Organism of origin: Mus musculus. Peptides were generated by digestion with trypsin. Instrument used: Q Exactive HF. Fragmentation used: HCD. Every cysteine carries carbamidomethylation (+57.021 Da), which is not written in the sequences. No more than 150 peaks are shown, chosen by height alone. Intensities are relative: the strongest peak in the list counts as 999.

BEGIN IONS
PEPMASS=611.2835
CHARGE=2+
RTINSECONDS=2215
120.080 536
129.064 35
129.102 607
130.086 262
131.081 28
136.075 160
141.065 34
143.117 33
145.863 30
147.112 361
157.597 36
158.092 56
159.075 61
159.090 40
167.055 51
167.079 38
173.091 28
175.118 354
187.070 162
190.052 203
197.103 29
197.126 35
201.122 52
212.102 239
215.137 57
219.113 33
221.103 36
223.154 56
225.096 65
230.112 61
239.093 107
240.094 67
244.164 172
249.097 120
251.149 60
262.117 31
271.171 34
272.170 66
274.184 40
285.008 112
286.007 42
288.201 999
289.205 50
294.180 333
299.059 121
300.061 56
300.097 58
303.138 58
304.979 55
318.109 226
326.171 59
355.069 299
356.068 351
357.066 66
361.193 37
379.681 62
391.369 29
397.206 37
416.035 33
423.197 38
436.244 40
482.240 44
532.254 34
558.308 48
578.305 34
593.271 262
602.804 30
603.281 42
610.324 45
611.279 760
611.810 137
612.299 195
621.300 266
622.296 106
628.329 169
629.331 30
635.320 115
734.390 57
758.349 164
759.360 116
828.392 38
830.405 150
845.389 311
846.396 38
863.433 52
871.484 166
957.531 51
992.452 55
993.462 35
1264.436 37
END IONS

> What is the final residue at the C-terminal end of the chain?
Arginine, written R.

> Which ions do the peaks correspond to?
175.118  y1 +R
288.201  y2 +L
621.300  y5 +SMD
758.349  y6 +H
379.681  y6(2+)
845.389  y7 +S
423.197  y7(2+)
992.452  y8 +F
532.254  y9(2+) +A
159.075  b2 +AS
230.112  b3 +A
158.092  y1-NH3
271.171  y2-NH3
603.281  y5-H2O
141.065  b2-H2O
212.102  b3-H2O
131.081  a2
120.080  F immonium
289.205  y2 13C
846.396  y7 13C
993.462  y8 13C

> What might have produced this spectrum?
ASAFSHSMDLR (99%)

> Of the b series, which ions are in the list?
b2 and b3.

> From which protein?
Isoform 2 of Hormone-sensitive lipase (Lipe, P54310-2), residues 37 to 47; the same sequence is also encoded elsewhere (other genes: 2).

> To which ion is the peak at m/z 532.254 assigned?
For m/z 532.254, the assignment is y9(2+): the last 9 residues (AFSHSMDLR), charge 2+.